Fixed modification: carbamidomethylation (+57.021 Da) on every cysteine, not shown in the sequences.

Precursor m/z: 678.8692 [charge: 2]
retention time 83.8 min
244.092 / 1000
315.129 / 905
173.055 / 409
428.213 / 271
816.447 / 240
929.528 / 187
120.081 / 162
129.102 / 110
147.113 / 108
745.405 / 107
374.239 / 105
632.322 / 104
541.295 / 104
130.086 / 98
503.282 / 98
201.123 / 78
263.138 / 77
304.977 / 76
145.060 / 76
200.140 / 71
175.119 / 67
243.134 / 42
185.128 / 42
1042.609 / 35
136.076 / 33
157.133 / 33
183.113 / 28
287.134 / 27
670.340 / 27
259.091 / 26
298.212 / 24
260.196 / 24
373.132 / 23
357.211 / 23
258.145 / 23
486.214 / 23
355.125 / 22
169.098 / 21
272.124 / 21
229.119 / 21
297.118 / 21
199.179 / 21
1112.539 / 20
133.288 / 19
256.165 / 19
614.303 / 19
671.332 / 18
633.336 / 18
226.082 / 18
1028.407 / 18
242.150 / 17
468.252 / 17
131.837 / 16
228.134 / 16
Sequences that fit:
1. (+43.01)-EAALLALEENIK	90%
Bonds covered: 11 of 11
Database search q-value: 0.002
From protein: ATPase family gene 2 protein homolog A (Afg2a, Q3UMC0)
Precursor neutral mass: 1355.724 Da
Peak annotations: 244.092 [b2]; 315.129 [b3]; 173.055 [b1]; 428.213 [b4]; 816.447 [y7]; 929.528 [y8]; 129.102 [y1-18]; 147.113 [y1]; 745.405 [y6]; 374.239 [y3]; 632.322 [y5]; 541.295 [b5]; 130.086 [y1-17]; 503.282 [y4]; 145.060 [a1]; 200.140 [int(NI-28)]; 243.134 [int(LE)]; 185.128 [int(AL)]; 1042.609 [y9]; 157.133 [int(AL-28)]; 287.134 [a3]; 259.091 [int(EE)]; 298.212 [int(ALL)]; 260.196 [y2]; 373.132 [int(EEN)]; 357.211 [y3-17]; 486.214 [int(LEEN)]; 355.125 [int(EEN-18)]; 297.118 [b3-18]; 256.165 [int(AAL)]; 226.082 [b2-18]; 228.134 [int(NI)]

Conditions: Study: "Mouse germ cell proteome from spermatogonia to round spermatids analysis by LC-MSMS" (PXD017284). The sample was sourced from Mus musculus. Experimental condition: material: male germ cells; fraction: fraction 1. Digestion enzyme: trypsin. Fragmentation by HCD; spectra measured on Q Exactive HF.